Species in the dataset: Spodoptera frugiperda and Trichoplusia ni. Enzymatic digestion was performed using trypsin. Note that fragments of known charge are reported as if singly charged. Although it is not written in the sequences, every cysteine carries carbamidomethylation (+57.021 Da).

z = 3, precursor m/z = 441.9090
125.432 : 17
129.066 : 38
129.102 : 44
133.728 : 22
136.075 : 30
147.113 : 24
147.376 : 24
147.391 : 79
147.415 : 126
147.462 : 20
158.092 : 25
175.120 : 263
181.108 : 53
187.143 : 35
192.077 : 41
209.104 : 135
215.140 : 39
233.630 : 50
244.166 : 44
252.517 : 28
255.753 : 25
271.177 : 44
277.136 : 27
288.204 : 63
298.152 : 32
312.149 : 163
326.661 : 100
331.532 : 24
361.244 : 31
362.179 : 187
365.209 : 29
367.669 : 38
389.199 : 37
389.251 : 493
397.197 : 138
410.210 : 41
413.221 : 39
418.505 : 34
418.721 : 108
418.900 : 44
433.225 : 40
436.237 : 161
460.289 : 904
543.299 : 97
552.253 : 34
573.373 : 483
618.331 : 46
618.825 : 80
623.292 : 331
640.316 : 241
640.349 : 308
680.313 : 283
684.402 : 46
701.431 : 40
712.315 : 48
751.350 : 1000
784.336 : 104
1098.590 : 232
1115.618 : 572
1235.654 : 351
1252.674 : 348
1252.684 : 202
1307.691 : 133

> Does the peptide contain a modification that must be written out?
No modification to report.

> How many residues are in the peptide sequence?
It contains 11 residues.

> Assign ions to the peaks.
158.09 y1-NH3
175.12 y1
181.11 a2
187.14 internal TI-CO
209.10 b2
215.14 internal TI
271.18 y2-NH3
288.20 y2
312.15 b5++
365.21 b3
367.67 b6-NH3++
389.25 y3
436.24 precursor-NH3+++
460.29 y4
552.25 internal HREE
573.37 y5
618.33 y10-NH3++
623.29 b5
684.40 y6-NH3
701.43 y6
751.35 b6
1098.59 y9-NH3
1115.62 y9
1235.65 y10-NH3
1252.67 y10

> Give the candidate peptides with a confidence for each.
AHREEQLATIR
Certainty: 99%
Lower-ranked matches: none